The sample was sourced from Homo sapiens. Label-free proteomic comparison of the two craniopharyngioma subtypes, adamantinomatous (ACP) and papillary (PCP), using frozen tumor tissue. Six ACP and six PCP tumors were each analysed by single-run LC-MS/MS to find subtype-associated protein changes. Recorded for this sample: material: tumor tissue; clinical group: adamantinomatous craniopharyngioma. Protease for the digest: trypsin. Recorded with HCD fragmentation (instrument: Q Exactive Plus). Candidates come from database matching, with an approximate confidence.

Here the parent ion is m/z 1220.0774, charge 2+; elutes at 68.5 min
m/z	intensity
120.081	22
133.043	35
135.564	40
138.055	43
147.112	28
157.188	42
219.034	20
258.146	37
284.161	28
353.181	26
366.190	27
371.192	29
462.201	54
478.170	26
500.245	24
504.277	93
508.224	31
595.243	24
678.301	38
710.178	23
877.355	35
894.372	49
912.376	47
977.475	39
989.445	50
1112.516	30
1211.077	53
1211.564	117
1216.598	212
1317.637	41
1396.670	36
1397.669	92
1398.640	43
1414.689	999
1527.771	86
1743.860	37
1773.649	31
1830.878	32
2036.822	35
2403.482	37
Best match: TSLC[+57.0215]FSESIPTPSNREETQQK, 0.90
PTMs: carbamidomethylation on C4
Precursor error: +0.8 ppm
Share of listed intensity explained: 76%
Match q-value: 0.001
Observed mass: 2438.140 Da
Cleavage: one end was not made by the enzyme
Fragment assignments: y1+ (147.112), y4+ (504.277), y10+ (1216.598), y11+ (1317.637), y12+ (1414.689), y13+ (1527.771), y15+ (1743.860), y16+ (1830.878), b4+ (462.201), b8+ (912.376), y2-NH3+ (258.146), y12-H2O+ (1396.670), y12-NH3+ (1397.669), b3-H2O+ (284.161), b8-H2O+ (894.372), precursor-H2O++ (1211.077), precursor-NH3++ (1211.564), internal SLC[+57.0215]F (508.224), imm. F (120.081), imm. C(cam) (133.043)